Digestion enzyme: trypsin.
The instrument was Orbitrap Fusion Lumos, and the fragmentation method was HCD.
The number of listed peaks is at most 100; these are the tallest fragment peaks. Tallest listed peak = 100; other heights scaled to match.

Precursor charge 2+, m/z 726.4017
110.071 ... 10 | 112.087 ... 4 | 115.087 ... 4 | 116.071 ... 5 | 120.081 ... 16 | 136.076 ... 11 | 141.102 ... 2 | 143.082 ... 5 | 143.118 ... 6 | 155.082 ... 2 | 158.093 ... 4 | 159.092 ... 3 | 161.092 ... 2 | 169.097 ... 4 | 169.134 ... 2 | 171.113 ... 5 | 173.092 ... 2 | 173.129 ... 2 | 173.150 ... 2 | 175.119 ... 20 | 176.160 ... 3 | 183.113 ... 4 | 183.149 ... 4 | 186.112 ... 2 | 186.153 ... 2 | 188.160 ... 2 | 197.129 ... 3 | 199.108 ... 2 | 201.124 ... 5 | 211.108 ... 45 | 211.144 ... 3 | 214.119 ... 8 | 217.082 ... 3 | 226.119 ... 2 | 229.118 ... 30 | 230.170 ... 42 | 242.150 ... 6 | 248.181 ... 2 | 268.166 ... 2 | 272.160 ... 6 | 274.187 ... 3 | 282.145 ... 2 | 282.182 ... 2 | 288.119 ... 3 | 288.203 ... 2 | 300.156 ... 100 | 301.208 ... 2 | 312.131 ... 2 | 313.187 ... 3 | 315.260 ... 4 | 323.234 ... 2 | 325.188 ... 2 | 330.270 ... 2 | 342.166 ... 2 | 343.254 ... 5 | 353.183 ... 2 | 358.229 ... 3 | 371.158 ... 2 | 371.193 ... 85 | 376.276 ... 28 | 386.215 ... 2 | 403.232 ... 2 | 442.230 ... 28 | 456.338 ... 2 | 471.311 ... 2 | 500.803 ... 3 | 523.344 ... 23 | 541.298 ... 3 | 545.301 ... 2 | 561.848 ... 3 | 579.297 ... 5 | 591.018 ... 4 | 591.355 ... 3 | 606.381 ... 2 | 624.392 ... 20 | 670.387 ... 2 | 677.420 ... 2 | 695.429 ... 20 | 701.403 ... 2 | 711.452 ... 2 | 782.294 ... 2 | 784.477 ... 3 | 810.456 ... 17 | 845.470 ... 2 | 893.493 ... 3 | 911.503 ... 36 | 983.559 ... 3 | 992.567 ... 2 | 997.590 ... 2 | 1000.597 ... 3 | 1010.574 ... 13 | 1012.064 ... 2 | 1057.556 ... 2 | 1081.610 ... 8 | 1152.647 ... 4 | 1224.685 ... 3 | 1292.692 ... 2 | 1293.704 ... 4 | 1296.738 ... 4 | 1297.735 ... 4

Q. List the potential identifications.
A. (ac)-SVAAAVTDATFK(tmt)
Reliability: almost certain
Alternatives: -

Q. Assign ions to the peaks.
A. int AA-28 (115.087); Imm-F (120.081); int AA (143.082); int VA-28 (143.118); int AT-18 (155.082); int VA (171.113); int AT (173.092); a2 (201.124); b2-18 (211.108); int AAA (214.119); int TD (217.082); b2 (229.118); whole tag (230.170); int VAA (242.150); a3 (272.160); b3-18 (282.145); int TDA (288.119); b3 (300.156); int VAAA (313.187); b4-18 (353.183); b4 (371.193); y1 (376.276); b5 (442.230); y2 (523.344); b6 (541.298); y3-18 (606.381); y3 (624.392); y4-18 (677.420); y4 (695.429); y5 (810.456); y6-18 (893.493); y6 (911.503); y7-18 (992.567); y7 (1010.574); y8 (1081.610); y9 (1152.647)